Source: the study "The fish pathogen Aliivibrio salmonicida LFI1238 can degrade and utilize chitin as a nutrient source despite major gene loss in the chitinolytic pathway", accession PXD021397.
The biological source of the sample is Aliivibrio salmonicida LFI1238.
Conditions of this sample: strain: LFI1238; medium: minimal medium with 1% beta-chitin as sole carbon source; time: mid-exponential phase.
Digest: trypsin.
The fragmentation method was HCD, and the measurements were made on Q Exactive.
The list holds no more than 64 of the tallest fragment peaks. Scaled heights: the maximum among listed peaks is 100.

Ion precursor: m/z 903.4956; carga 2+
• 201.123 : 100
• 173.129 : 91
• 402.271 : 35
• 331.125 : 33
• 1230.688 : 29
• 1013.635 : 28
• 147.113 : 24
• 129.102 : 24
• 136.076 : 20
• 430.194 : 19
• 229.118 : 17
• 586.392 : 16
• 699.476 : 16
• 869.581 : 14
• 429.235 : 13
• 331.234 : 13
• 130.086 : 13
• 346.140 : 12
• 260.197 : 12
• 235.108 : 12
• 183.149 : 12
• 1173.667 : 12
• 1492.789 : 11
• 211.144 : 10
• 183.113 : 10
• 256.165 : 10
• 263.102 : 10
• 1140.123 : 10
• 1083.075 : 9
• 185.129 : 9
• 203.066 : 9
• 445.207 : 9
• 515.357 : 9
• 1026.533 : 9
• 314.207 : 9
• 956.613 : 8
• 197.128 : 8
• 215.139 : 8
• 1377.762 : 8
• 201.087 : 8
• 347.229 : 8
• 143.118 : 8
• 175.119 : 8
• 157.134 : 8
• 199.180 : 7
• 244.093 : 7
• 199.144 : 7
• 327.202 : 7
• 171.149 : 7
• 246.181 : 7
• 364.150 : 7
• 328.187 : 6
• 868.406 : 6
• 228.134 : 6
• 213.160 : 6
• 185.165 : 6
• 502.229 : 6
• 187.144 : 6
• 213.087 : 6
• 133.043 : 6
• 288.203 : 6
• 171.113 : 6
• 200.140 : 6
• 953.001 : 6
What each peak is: y1 147.113 | y2 260.197 | y3 331.234 | y4 402.271 | y5 515.357 | y6 586.392 | y7 699.476 | y9 869.581 | y10 956.613 | y11 1013.635 | y12 1173.667 | y13 1230.688 | y14 1377.762 | y15 1492.789 | b2 201.123 | b3 314.207 | b4 429.235 | y1-H2O 129.102 | y1-NH3 130.086 | b2-H2O 183.113 | a2 173.129 | internal GI-CO 143.118 | internal LA-CO 157.134 | internal GI 171.113 | internal LA 185.129 | internal VI-CO 185.165 | internal VI 213.160 | internal ID 229.118 | internal DF-CO 235.108 | internal AIA 256.165 | internal DF 263.102 | internal AIAA 327.202 | internal VID 328.187 | immonium C(cam) 133.043
Peptide matches:
  TVIDFGC[Carbamidomethyl]GSGILAIAAIK: confident
Formula: C81H136N20O24S
Calculated monoisotopic mass: 1804.9757 Da
From protein: Ribosomal protein L11 methyltransferase (prmA, B6ENA3)
Observed mass: 1804.977 Da
Residues whose order the peaks leave open: T1-V2, G10-I11